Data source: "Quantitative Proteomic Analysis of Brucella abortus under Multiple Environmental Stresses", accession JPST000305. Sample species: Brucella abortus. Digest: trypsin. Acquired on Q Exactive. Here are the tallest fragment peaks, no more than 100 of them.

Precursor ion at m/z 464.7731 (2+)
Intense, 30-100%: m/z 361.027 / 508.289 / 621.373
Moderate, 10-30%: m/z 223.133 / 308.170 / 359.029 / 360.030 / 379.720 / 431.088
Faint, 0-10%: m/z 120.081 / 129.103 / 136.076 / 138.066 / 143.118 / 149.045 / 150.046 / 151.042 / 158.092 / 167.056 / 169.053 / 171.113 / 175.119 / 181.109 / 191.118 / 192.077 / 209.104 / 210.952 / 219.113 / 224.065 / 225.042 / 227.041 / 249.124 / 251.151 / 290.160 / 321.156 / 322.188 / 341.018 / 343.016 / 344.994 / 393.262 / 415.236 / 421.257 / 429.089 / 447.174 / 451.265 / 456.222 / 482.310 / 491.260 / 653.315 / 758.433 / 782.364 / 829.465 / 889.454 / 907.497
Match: VAHIGLYR
Assignment confidence: 0.99
Also possible: none in contention
Modifications: none
Share of listed intensity explained: 39%
Cleavages seen: 6 of 7
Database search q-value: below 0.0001
Protein: Uracil phosphoribosyltransferase (upp, Q576P9)
Position in protein: 96-103
Observed mass: 927.532 Da
Order taken from the database: L6-Y7
Peak assignments: {"imm. Y": 136.08, "a2": 143.12, "y1-17": 158.09, "b2": 171.11, "y1": 175.12, "b3-18": 290.16, "b3": 308.17, "y2-17": 321.16, "internal AHI": 322.19, "y6^2": 379.72, "a4": 393.26, "y7^2": 415.24, "b4": 421.26, "y3": 451.27, "y4-17": 491.26, "y4": 508.29, "y5": 621.37, "y6": 758.43, "y7": 829.47}